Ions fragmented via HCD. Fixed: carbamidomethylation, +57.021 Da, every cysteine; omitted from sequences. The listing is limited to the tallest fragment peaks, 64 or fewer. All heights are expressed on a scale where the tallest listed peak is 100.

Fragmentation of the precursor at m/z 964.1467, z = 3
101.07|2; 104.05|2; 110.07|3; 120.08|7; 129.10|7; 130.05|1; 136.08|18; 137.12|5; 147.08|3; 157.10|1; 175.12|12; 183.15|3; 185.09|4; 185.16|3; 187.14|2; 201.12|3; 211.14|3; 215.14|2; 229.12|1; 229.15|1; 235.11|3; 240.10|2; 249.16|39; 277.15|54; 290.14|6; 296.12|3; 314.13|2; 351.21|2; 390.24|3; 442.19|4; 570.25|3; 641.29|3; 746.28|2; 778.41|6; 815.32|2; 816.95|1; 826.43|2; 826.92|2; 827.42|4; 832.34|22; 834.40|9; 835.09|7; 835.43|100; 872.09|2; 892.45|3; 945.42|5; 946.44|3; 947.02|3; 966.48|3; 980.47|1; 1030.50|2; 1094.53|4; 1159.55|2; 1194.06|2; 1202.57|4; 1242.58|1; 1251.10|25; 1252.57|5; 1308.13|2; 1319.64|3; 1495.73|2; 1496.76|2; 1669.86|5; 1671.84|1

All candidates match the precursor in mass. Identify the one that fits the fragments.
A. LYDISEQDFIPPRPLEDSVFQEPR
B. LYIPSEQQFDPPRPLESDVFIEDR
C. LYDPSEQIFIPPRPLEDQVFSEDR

Answer: B (LYIPSEQQFDPPRPLESDVFIEDR).

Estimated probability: 0.99
Identified fragments: Imm-Q (101.07), Imm-F (120.08), Imm-Y (136.08), PS-CO internal (157.10), y1 (175.12), IP-CO internal (183.15), PS internal (185.09), IP internal (211.14), a2 (249.16), b2 (277.15), y2 (290.14), PSE-H2O internal (296.12), PSE internal (314.13), PPR internal (351.21), b3 (390.24), PSEQ internal (442.19), PSEQQ internal (570.25), y6 (778.41), y14-H2O++ (826.43), y14-NH3++ (826.92), y14-NH3++ isotope (827.42), y21+++ (834.40), y14++ (835.43), y22+++ (872.09), y16++ (966.48), y8 (980.47), y17++ (1030.50), y18++ (1094.53), y20-NH3++ (1194.06), y20++ (1202.57), y21-NH3++ (1242.58), y21++ (1251.10), y11 (1319.64), y14 (1669.86)